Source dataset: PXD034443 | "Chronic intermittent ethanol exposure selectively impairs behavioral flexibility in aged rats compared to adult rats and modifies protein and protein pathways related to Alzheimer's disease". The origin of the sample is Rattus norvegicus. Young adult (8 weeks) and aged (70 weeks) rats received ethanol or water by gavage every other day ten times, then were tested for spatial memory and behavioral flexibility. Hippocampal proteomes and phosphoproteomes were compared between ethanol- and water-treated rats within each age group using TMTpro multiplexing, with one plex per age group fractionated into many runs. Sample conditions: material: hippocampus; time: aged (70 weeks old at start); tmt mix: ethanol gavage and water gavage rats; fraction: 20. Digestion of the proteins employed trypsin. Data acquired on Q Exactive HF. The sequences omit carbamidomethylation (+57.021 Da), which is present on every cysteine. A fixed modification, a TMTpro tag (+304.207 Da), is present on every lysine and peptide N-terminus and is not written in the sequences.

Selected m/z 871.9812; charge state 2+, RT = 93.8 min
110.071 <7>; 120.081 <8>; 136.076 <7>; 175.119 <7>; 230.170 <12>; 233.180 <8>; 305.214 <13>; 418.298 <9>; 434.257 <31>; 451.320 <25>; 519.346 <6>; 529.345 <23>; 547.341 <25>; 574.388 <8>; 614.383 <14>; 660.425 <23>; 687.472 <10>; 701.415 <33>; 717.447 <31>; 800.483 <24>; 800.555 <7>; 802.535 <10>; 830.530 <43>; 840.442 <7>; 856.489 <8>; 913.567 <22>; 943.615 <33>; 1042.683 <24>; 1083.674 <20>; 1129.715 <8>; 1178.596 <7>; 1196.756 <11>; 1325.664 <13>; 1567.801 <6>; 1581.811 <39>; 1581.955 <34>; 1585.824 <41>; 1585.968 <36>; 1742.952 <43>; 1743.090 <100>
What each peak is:
120.081  Imm-F
136.076  Imm-Y
175.119  y1+
305.214  cleaved tag
418.298  b1+
529.345  y5+
856.489  b4+
1178.596  y10+
1325.664  y11+
1742.952  precursor+
What it could be:
1. LFYQWGDAIGIR, fairly high, 90%
Modified residues: only the fixed ones | Monoisotopic mass: 1741.9476 Da | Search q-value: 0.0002 | Protein: Unc-80 homolog, NALCN channel complex subunit (Unc80, D3ZXX3) | Protein positions: 1282-1293 | Taxon: Rattus norvegicus | Measured neutral mass: 1741.948 Da